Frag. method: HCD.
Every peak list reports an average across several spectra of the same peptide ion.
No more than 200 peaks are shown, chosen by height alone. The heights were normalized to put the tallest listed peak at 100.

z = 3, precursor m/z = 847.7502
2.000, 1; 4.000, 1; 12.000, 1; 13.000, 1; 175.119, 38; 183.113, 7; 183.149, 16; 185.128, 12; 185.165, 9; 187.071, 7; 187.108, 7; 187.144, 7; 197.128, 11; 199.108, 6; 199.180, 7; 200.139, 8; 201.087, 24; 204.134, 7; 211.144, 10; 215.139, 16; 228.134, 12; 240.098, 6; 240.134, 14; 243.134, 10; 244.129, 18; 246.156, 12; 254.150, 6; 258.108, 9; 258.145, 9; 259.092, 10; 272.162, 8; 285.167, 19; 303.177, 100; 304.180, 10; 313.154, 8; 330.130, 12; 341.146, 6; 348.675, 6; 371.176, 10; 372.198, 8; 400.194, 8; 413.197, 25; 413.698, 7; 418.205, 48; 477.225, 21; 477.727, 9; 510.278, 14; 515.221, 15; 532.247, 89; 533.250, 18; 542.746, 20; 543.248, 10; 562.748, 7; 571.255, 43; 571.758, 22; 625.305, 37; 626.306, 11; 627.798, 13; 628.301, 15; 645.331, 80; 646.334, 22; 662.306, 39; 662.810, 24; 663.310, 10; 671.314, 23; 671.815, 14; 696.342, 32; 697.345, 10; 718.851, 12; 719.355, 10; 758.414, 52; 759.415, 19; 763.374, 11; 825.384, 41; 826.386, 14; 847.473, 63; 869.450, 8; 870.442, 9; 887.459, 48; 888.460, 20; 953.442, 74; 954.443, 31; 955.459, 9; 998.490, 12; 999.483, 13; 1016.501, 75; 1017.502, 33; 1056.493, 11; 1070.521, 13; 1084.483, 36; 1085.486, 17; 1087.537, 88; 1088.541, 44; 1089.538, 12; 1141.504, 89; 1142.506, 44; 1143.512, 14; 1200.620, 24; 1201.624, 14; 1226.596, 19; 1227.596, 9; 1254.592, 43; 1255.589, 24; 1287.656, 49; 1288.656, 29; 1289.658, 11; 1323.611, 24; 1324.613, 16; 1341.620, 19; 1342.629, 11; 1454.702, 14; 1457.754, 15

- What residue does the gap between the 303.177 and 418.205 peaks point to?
  The observed gap, 115.028, agrees with the residue mass of asparagine (N) with deamidation, 115.027.

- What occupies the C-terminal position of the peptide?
  That is arginine (R).

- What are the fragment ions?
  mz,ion
175.12,y1 +R
246.16,y2 +A
303.18,y3 +G
418.21,y4 +N[+0.9840]
532.25,y5 +N
645.33,y6 +L
758.41,y7 +L
887.46,y8 +E
1016.50,y9 +E
1087.54,y10 +A
1200.62,y11 +L
1287.66,y12 +S
1457.75,y14 +GI
285.17,b3 +RGA
510.28,b5 +PQ
625.31,b6 +N[+0.9840]
313.15,b6^2
696.34,b7 +A
348.68,b7^2
825.38,b8 +E
413.20,b8^2
953.44,b9 +Q
477.23,b9^2
1084.48,b10 +M
542.75,b10^2
1141.50,b11 +G
571.26,b11^2
1254.59,b12 +I
627.80,b12^2
1341.62,b13 +S
671.31,b13^2
1454.70,b14 +L
763.37,b15^2 +A
400.19,y4-18
515.22,y5-17
628.30,y6-17
869.45,y8-18
998.49,y9-18
562.75,b11-17^2
1323.61,b13-18
662.31,b13-18^2
718.85,b14-18^2
1056.49,a10
1226.60,a12
185.13,int LA
187.07,int N[+0.9840]A
200.14,int LN-28
201.09,int AE
215.14,int EL-28
228.13,int LN
240.10,int EQ-18
240.13,int GIS-18
243.13,int EL
254.15,int SLA-18
258.11,int EQ
258.15,int GIS
259.09,int EE
272.16,int SLA
330.13,int AEE
341.15,int PQN[+0.9840]
304.18,y3 M+1
413.70,b8^2 M+1
477.73,b9^2 M+1
533.25,y5 M+1
543.25,b10^2 M+1
571.76,b11^2 M+1
626.31,b6 M+1
646.33,y6 M+1
662.81,b13-18^2 M+1
663.31,b13-18^2 M+2
671.82,b13^2 M+1
697.35,b7 M+1
719.36,b14-18^2 M+1
759.42,y7 M+1
826.39,b8 M+1
888.46,y8 M+1
954.44,b9 M+1
955.46,b9 M+2
999.48,y9-18 M+1
1017.50,y9 M+1
1085.49,b10 M+1
1088.54,y10 M+1
1089.54,y10 M+2
1142.51,b11 M+1
1143.51,b11 M+2
1201.62,y11 M+1
1227.60,a12 M+1
1255.59,b12 M+1
1288.66,y12 M+1
1289.66,y12 M+2
1324.61,b13-18 M+1
1342.63,b13 M+1

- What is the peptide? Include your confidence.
  1) RGAPQN[+0.9840]AEQMGISLAEELLNN[+0.9840]GAR 99%

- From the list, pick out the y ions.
  y1, y2, y3, y4, y5, y6, y7, y8, y9, y10, y11, y12 and y14.

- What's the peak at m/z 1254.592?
  The ion b12 gives the peak at m/z 1254.592; it corresponds to the first 12 residues (RGAPQNAEQMGI), charge 1+.

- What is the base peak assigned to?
  m/z 303.177 is assigned as y3, that is, the last 3 residues (GAR), charge 1+.

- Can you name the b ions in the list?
  b3, b5, b6, b7, b8, b9, b10, b11, b12, b13, b14 and b15.